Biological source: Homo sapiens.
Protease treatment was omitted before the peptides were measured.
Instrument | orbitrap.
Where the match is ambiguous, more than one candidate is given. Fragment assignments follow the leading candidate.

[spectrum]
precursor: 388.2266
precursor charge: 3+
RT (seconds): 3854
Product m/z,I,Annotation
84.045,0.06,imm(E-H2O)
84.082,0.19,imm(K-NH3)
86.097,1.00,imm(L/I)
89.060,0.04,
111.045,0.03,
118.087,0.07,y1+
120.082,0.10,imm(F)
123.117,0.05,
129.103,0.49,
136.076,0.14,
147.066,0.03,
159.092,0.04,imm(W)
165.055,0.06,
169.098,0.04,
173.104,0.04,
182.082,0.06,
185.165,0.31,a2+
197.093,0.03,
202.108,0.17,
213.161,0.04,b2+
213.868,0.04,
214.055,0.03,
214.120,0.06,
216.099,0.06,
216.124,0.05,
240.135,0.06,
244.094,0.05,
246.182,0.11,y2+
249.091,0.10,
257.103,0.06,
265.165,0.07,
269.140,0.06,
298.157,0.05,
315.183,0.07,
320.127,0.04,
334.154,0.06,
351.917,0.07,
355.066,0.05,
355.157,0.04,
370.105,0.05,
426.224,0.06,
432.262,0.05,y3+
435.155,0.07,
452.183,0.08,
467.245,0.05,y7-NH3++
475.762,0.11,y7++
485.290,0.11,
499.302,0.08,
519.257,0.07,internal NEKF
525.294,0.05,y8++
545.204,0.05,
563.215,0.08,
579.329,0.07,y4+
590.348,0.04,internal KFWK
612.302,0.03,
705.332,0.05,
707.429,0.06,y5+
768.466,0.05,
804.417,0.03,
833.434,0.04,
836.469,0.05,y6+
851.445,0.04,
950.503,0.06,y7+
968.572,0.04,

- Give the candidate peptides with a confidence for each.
  LVNEKFWKV (prob. 0.99)

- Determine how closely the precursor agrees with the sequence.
  m/z (calc) = 388.2255; error = +2.9 ppm.